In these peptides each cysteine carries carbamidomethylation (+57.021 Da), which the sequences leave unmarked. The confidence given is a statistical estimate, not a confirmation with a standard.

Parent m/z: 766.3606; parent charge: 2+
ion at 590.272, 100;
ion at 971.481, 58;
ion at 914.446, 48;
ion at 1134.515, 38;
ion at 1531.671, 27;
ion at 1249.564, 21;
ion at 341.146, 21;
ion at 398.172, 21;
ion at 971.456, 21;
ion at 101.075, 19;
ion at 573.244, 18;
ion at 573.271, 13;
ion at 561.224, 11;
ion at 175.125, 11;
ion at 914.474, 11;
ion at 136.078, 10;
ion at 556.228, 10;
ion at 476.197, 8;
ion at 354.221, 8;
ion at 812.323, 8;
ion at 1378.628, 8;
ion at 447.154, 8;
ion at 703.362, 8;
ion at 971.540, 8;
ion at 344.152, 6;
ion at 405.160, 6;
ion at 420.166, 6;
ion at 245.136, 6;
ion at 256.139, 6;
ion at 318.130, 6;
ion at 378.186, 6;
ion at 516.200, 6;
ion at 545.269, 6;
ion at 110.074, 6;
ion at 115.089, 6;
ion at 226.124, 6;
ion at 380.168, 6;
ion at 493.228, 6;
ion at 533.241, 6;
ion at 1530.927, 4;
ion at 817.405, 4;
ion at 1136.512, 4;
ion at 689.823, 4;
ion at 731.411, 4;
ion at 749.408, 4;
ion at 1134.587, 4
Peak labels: y4+ = 493.23, y5+ +P = 590.27, y6+ +I = 703.36, y7+ +N = 817.41, y8+ +P = 914.45, y9+ +G = 971.48, y10+ +Y = 1134.52, y11+ +D = 1249.56, b4+ = 398.17, b5+ +Y = 561.22, y3-NH3+ = 405.16, y4-NH3+ = 476.20, y5-NH3+ = 573.24, b8-NH3+ = 812.32, a5+ = 533.24, PQD internal = 341.15, imm Y = 136.08
Best hit: GPQDYGPNIPASCR - probable
Mods: only the fixed ones
Calculated monoisotopic mass: 1530.6885 Da
Error: +11.8 ppm
Backbone bonds with an ion: 8 of 13
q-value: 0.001
Precursor neutral mass: 1530.707 Da
Order taken from the database: G1-Q3, A11-R14

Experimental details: Derived from Schistosoma haematobium. First in-depth proteomic characterisation of Schistosoma haematobium extracts that interact with the host: adult excretory/secretory products, adult tegument, egg excretory/secretory products and soluble egg antigens. Adult ES, tegument and egg ES were fractionated by OFFGEL electrophoresis into 24 fractions per replicate, while soluble egg antigen samples were digested in solution; numbers of replicates differ between extracts. Proteins were proteolysed with trypsin. Acquisition instrument: TripleTOF 5600.